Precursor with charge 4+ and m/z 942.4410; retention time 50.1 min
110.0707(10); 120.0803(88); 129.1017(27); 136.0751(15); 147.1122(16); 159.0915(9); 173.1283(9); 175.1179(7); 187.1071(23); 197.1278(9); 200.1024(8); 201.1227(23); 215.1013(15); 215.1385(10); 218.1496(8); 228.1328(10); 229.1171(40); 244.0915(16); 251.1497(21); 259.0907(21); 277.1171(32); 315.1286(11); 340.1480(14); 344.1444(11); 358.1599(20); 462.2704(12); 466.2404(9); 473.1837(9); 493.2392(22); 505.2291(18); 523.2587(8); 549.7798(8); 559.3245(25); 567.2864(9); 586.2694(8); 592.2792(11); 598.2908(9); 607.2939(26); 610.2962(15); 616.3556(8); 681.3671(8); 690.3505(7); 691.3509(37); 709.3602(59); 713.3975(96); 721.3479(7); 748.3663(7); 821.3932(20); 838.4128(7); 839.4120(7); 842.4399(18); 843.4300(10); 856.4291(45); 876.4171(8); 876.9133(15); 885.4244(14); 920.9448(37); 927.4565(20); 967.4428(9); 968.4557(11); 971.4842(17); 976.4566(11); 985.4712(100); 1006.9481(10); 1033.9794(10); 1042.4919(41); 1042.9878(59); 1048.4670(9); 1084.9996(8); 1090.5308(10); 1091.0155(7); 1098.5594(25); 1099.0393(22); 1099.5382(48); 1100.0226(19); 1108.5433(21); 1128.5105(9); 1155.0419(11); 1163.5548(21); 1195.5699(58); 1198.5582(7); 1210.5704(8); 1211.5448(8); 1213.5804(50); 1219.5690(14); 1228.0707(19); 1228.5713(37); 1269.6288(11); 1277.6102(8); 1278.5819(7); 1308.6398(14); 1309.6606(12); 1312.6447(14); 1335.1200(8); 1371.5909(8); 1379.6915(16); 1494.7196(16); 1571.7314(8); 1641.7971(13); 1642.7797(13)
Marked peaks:
m/z 110.0707: imm. H
m/z 120.0803: imm. F
m/z 129.1017: y1-18
m/z 147.1122: y1
m/z 187.1071: int SV
m/z 200.1024: int AQ
m/z 201.1227: y2-17
m/z 215.1013: int DV
m/z 218.1496: y2
m/z 228.1328: int LN
m/z 229.1171: int ID
m/z 244.0915: int NE
m/z 251.1497: b2
m/z 259.0907: int EE
m/z 277.1171: int FE
m/z 315.1286: int NEA
m/z 340.1480: int EID-18
m/z 344.1444: int DVE
m/z 358.1599: int EID
m/z 462.2704: y4
m/z 466.2404: b4
m/z 473.1837: int DVEE
m/z 493.2392: b9^2
m/z 505.2291: int FEID
m/z 523.2587: b5
m/z 549.7798: b10^2
m/z 559.3245: y5
m/z 592.2792: b6-18
m/z 598.2908: y11^2
m/z 607.2939: b11^2
m/z 610.2962: b6
m/z 681.3671: a7
m/z 690.3505: y13^2
m/z 691.3509: b7-18
m/z 709.3602: b7
m/z 713.3975: y7
m/z 721.3479: b13^2
m/z 821.3932: y15^2
m/z 838.4128: b8-18
m/z 839.4120: b8-17
m/z 842.4399: y8
m/z 856.4291: b8
m/z 876.4171: y16-18^2
m/z 876.9133: y16-17^2
m/z 885.4244: y16^2
m/z 920.9448: y17^2
m/z 968.4557: b9-17
m/z 971.4842: y9
m/z 976.4566: y18-18^2
m/z 985.4712: b9
m/z 1033.9794: y19-17^2
m/z 1042.4919: y19^2
m/z 1042.9878: y19^2 13C
m/z 1090.5308: y10-18
m/z 1098.5594: b10
m/z 1099.0393: y20^2
m/z 1099.5382: y20^2 13C
m/z 1108.5433: y10
m/z 1128.5105: b20-17^2
m/z 1155.0419: y21-17^2
m/z 1163.5548: y21^2
m/z 1195.5699: y11
m/z 1213.5804: b11
m/z 1219.5690: y22-17^2
m/z 1228.0707: y22^2
m/z 1228.5713: y22^2 13C
m/z 1277.6102: y23^2
m/z 1308.6398: y12
m/z 1312.6447: b12
m/z 1335.1200: y24^2
m/z 1379.6915: y13
m/z 1494.7196: y14
m/z 1641.7971: y15
m/z 1642.7797: y30-17^2
Candidate peptides:
- LHNTGSVFEIDVEELNEAQFDAISHEEPGPPFAK 0.90
Modifications: none; Theoretical neutral mass: 3765.7798 Da; Precursor error: -11.9 ppm; Matched intensity: 87%; Bonds covered: 28 of 33; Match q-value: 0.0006; Neutral mass: 3765.735 Da

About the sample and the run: The enzyme used for digestion was trypsin. Mass spectrometer Orbitrap Exploris 480, fragmentation HCD.